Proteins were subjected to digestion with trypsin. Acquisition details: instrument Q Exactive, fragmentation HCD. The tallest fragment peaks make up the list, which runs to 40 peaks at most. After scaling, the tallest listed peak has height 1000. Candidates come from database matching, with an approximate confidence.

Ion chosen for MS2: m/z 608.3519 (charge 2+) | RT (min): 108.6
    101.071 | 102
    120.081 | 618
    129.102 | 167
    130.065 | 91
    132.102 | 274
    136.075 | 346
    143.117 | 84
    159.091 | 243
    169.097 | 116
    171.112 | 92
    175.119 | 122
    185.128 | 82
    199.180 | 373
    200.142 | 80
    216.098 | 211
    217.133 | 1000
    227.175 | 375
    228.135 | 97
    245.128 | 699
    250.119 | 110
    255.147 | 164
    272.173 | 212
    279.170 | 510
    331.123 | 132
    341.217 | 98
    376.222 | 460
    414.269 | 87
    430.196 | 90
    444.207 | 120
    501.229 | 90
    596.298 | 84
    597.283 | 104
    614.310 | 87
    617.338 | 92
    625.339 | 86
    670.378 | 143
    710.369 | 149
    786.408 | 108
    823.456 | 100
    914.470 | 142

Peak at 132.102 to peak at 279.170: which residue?
The gap is 147.068, which matches phenylalanine (F), residue mass 147.068.

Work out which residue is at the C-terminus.
L/I (leucine or isoleucine).

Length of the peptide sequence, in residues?
11 residues in total.

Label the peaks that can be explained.
132.10 (y1+ +I); 279.17 (y2+ +F); 376.22 (y3+ +P); 227.18 (b2+ +IL); 670.38 (b6+); 823.46 (b8-NH3+); 199.18 (a2+); 331.12 (int NTD); 341.22 (int LLN); 430.20 (int NTDV); 444.21 (int LNTD); 120.08 (imm F)

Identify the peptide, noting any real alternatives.
* ILLNTDVAPFI [very high]

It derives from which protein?
Protein LEG1 homolog (LEG1, Q6P5S2, Homo sapiens), residues 270 to 280.

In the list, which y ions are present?
y1, y2 and y3.

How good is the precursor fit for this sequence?
theoretical_mz=608.3528; error=-1.5 ppm.